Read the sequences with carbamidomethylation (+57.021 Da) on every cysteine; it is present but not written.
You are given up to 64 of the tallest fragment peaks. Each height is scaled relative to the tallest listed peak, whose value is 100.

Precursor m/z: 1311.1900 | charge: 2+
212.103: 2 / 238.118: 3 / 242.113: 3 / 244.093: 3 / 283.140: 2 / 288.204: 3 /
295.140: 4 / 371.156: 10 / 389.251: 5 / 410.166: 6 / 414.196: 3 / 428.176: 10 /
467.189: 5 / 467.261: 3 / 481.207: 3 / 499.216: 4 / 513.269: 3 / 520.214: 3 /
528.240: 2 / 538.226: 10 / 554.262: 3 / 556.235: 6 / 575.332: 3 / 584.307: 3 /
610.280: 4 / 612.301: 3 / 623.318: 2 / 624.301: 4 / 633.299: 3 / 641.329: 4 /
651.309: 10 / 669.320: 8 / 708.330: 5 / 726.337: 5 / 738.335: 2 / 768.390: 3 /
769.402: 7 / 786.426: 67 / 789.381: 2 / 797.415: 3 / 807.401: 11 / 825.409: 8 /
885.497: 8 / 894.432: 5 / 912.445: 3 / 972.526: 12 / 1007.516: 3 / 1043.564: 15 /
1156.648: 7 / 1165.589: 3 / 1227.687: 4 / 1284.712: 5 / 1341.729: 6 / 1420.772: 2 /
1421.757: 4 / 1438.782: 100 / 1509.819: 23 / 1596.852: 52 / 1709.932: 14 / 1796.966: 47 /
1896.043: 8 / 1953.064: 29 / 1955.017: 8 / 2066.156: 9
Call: GPSADGALGVSISAPGGAIASVPNWTLR [0.99]
Monoisotopic mass: 2620.3609 Da | Mass error: +1.7 ppm | Bond coverage: 21 of 27 | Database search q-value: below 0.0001 | Protein match: Tripeptidyl-peptidase 2 (Tpp2, Q64514) | Position in protein: 413-440 | Residues the ladder does not order: G1-S3, A4-D5, G6-A7, P23-N24, L27-R28
Labelled peaks: {"1438.782": "y14", "786.426": "y6", "1596.852": "y16", "1796.966": "y18", "1953.064": "y20", "1509.819": "y15", "1043.564": "y9", "1709.932": "y17", "972.526": "y8", "807.401": "b10-H2O", "538.226": "b7-H2O", "428.176": "b5", "371.156": "internal PSAD", "651.309": "b8-H2O", "2066.156": "y21", "669.320": "b8", "825.409": "b10", "885.497": "y7", "1896.043": "y19", "769.402": "y6-NH3", "1156.648": "y10", "556.235": "b7", "1341.729": "y13", "410.166": "b5-H2O", "894.432": "b11-H2O", "467.189": "b6-H2O", "708.330": "b9-H2O", "726.337": "b9", "389.251": "y3", "1284.712": "y12", "641.329": "a8", "499.216": "internal PSADGA", "1421.757": "y14-NH3", "295.140": "b4-H2O", "1227.687": "y11", "242.113": "b3", "1165.589": "b14-H2O", "912.445": "b11", "797.415": "a10", "467.261": "internal PGGAIA", "575.332": "y4", "1007.516": "b12-H2O", "244.093": "internal ADG", "288.204": "y2", "1420.772": "y14-H2O", "212.103": "internal PN", "528.240": "a7", "283.140": "internal APGG"}

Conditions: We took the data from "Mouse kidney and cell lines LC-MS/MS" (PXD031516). The sample comes from Mus musculus. The sample: genotype: wild type. Peptides were generated by digestion with trypsin. Acquired with HCD fragmentation.